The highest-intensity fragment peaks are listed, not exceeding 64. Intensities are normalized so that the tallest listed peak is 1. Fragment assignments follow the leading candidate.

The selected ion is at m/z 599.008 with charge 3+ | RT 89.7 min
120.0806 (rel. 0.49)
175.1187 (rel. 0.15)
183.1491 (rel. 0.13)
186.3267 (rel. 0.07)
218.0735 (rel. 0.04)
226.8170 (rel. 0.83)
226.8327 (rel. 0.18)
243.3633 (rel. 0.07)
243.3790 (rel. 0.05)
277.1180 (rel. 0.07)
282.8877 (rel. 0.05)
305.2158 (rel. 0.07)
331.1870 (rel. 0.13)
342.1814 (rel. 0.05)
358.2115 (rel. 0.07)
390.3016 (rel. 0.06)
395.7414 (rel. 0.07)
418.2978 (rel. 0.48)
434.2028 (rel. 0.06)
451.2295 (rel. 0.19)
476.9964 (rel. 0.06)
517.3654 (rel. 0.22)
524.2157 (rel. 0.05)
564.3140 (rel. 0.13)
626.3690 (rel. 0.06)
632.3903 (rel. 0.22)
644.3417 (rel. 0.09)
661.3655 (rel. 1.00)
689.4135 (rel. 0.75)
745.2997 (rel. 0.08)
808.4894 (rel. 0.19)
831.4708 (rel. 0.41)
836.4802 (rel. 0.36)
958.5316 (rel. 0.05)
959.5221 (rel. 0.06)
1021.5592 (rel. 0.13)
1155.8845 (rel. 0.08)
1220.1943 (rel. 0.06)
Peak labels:
mz,ion
175.1187,y1 +R
451.2295,y3 +FE
564.3140,y4 +I
661.3655,y5 +P
331.1870,y5++
831.4708,y7 +GL
959.5221,y8 +Q
418.2978,b1 +[+304.2071]-L
517.3654,b2 +V
632.3903,b3 +D
689.4135,b4 +G
836.4802,b5 +F
1021.5592,b7 +QG
434.2028,y3-NH3
644.3417,y5-NH3
390.3016,a1
808.4894,a5
277.1180,internal-FE
358.2115,internal-PIF
120.0806,F immonium
305.2158,cleaved tag
Candidate: [+304.2071]-LVDGFQGLPIFER, probability 0.99
Calculated monoisotopic mass: 1794.0001 Da | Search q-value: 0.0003 | From protein: histidine kinase (Bd2838, Q6MJE0) | Position in protein: 134-146 | Taxon: Bdellovibrio bacteriovorus | Order taken from the database: F11-E12

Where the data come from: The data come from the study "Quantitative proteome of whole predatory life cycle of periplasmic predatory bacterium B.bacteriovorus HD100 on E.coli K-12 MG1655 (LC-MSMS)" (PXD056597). The specimen is from Bdellovibrio bacteriovorus HD100. The protein sample was treated with trypsin for digestion. Run on Orbitrap Fusion Lumos.